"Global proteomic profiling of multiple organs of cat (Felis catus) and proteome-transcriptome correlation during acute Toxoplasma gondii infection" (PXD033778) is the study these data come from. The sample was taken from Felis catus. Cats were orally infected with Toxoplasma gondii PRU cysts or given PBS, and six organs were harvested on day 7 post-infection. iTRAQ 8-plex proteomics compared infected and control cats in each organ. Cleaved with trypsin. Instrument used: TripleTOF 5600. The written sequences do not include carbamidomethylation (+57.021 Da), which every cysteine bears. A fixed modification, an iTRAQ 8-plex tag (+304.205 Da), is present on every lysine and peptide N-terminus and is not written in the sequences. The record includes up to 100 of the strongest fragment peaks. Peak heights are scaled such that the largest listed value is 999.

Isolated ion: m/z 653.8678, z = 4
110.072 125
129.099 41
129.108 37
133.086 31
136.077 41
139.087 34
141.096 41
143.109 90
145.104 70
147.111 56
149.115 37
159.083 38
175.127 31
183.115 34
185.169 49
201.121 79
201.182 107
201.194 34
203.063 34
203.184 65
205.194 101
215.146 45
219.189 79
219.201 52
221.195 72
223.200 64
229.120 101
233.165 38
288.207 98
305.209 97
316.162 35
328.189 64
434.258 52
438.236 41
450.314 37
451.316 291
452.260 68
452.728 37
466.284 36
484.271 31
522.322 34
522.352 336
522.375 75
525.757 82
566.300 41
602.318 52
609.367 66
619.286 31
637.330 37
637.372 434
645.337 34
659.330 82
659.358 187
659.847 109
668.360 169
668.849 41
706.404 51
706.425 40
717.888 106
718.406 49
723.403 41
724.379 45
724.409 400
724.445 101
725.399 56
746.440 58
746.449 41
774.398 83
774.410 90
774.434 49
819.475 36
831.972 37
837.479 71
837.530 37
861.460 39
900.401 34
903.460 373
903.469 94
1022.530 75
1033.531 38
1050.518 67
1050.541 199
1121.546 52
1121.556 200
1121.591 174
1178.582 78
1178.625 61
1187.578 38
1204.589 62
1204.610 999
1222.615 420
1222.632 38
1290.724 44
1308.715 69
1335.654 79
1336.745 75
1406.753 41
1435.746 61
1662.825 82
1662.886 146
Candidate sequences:
1. FNAHEFATLVIDILSDAK: 0.99
Theoretical neutral mass: 2611.4471 Da; Mass error: -1.9 ppm; Cleavages seen: 13 of 17; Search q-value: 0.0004; Organism: Felis catus; Stretches of unproven order: F1-A3, S15-D16
Marked peaks: y1 = 451.316 | y2 = 522.352 | y4 = 724.409 | y11^2+ = 746.449 | b3 = 637.372 | b4 = 774.410 | b5 = 903.460 | b6 = 1050.541 | b7 = 1121.556 | b8 = 1222.615 | b9^2+ = 668.360 | b10^2+ = 717.888 | b11^2+ = 774.434 | b12 = 1662.886 | y4-H2O = 706.404 | y5-H2O = 819.475 | b8-H2O = 1204.610 | b9-H2O^2+ = 659.358 | b9-NH3^2+ = 659.847 | a3 = 609.367 | a6 = 1022.530 | internal LS = 201.121 | internal ID = 229.120 | internal VID = 328.189 | imm H = 110.072